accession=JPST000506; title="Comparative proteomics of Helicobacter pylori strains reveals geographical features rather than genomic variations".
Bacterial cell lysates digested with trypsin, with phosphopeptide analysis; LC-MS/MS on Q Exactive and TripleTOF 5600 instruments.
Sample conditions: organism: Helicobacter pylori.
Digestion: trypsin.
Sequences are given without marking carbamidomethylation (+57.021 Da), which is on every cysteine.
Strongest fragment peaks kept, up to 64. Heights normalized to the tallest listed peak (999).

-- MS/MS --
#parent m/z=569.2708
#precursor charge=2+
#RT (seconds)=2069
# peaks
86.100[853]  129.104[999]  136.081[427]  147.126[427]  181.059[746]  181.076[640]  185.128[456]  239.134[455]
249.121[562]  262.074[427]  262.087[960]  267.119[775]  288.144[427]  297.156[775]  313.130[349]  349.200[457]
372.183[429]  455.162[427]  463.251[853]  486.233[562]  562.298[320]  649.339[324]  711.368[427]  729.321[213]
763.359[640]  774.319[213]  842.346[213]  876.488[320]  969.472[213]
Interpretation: NM(+15.99)LNSVNAMK
Reliability: 0.99
Precursor error: -4.2 ppm; Share of listed intensity explained: 38%; Bond coverage: 6 of 9; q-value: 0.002; From protein: Glutamine--fructose-6-phosphate aminotransferase [isomerizing] (glmS, O26060); Location: 428-437; Neutral mass: 1136.527 Da
Fragment matches:
mz,ion
86.100,immonium L/I
129.104,y(1)-H2O
262.087,b(2)
349.200,y(3)
463.251,y(4)
562.298,y(5)
649.339,y(6)
763.359,y(7)
876.488,y(8)